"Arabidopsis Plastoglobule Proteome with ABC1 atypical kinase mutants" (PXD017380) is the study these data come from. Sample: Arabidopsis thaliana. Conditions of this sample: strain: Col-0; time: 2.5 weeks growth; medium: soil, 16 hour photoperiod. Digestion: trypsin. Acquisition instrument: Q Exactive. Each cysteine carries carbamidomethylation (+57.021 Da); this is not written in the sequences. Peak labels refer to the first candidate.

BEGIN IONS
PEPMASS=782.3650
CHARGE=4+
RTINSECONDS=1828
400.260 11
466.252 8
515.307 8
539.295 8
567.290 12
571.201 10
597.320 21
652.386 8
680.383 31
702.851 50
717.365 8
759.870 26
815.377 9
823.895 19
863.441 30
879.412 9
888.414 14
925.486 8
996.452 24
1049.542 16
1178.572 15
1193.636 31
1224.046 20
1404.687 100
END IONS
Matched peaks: 400.260 (y3), 539.295 (a5), 567.290 (b5), 571.201 (internal PGDDAD), 680.383 (b6), 702.851 (y12^2+), 759.870 (y13^2+), 815.377 (y14-17^2+), 823.895 (y14^2+), 863.441 (y7), 879.412 (y15-18^2+), 888.414 (y15^2+), 996.452 (y17^2+), 1049.542 (y9), 1178.572 (y10), 1224.046 (y22^2+), 1404.687 (y12)
Peptide: TLQSHIPGDDADTEQNPEESVSNFDRPK
Estimated confidence: strong, 90%
Chemical formula: C130H200N38O52
Calculated mass: 3125.4174 Da
Share of listed intensity explained: 81%
Bond coverage: 11 of 27
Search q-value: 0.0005
Neutral mass: 3125.431 Da